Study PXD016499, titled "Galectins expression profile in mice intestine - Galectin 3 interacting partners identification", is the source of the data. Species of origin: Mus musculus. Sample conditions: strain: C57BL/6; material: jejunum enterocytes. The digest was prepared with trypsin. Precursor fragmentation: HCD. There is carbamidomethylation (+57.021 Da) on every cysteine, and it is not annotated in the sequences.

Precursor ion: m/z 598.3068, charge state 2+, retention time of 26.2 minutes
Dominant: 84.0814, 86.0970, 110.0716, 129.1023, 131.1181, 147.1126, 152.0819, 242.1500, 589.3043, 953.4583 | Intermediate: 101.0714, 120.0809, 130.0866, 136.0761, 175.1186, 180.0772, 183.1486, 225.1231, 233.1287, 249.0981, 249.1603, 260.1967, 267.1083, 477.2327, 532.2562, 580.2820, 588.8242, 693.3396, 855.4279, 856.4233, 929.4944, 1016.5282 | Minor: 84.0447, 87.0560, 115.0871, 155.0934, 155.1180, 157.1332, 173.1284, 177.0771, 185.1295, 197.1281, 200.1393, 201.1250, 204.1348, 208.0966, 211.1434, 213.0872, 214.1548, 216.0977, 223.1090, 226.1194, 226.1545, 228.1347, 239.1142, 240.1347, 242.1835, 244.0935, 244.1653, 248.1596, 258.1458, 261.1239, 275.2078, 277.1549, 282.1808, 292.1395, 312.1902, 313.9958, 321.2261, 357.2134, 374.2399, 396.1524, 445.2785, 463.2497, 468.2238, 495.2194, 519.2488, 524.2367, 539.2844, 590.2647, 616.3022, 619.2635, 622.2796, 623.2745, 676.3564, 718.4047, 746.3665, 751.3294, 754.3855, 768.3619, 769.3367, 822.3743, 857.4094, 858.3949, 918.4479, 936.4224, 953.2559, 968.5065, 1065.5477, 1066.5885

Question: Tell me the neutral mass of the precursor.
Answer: Neutral mass: 1194.599 Da; formula: (m/z − 1.00728) × 2.

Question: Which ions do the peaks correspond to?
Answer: 147.1126 [y1 +K]; 260.1967 [y2 +L]; 374.2399 [y3 +N]; 445.2785 [y4 +A]; 929.4944 [y8]; 1016.5282 [y9 +S]; 180.0772 [b1 +[+42.0106]-H]; 267.1083 [b2 +S]; 396.1524 [b3 +E]; 495.2194 [b4 +V]; 623.2745 [b5 +Q]; 751.3294 [b6 +Q]; 822.3743 [b7 +A]; 936.4224 [b8 +N]; 129.1023 [y1-H2O]; 130.0866 [y1-NH3]; 357.2134 [y3-NH3]; 249.0981 [b2-H2O]; 152.0819 [a1]; 239.1142 [a2]; 589.3043 [precursor-H2O++]; 84.0447 [imm. E-H2O]; 84.0814 [imm. K-NH3]; 86.0970 [imm. L/I]; 87.0560 [imm. N]; 101.0714 [imm. Q]; 110.0716 [imm. H]

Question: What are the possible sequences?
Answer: [+42.0106]-HSEVQQANLK
Conf.: 0.85
Close rivals: other - 0.15

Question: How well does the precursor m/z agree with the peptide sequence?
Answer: Since the calculated m/z is 598.3069, the error works out to -0.2 ppm.

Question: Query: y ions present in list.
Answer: y1, y2, y3, y4, y8 and y9.

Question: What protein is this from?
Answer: Coatomer subunit beta' (Copb2, O55029), residues 319 to 328.